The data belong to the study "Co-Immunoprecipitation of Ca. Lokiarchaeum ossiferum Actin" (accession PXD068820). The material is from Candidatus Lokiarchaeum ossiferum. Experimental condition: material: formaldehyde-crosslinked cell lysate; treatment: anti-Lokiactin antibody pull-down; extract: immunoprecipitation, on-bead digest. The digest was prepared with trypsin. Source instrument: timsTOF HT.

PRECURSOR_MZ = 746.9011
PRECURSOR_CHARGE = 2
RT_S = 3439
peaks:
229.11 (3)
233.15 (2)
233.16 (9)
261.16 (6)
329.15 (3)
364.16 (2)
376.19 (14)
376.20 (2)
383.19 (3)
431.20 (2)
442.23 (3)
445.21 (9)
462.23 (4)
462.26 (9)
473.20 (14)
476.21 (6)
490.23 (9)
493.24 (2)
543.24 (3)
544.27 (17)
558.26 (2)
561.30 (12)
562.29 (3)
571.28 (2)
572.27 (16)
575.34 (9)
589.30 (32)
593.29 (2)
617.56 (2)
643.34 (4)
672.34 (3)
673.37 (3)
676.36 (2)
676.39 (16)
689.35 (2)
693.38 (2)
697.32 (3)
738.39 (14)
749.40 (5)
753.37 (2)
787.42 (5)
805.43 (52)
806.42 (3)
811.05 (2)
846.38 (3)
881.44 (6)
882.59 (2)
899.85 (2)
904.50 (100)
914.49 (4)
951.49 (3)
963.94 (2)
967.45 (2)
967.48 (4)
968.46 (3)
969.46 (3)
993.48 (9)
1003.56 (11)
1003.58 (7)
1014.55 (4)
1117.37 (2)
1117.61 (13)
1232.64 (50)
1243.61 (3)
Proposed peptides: {"FIDNVVETLESVK": "confident"}
PTMs: none | Molecular formula: C67H109N15O23 | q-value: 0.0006 | From protein: Uncharacterized protein (NEF87_004556, A0ABY6I0C3) | Organism: Candidatus Lokiarchaeum
Peak assignments:
  233.16 a2
  261.16 b2
  376.19 b3
  442.23 internal-IDNV
  462.23 a4
  462.26 y4
  473.20 b4-NH3
  490.23 b4
  561.30 a5
  571.28 b5-H2O
  572.27 b5-NH3
  575.34 y5
  589.30 b5
  673.37 y12²⁺
  676.39 y6
  738.39 precursor-NH3²⁺
  787.42 y7-H2O
  805.43 y7
  904.50 y8
  1003.56 y9
  1117.61 y10
  1232.64 y11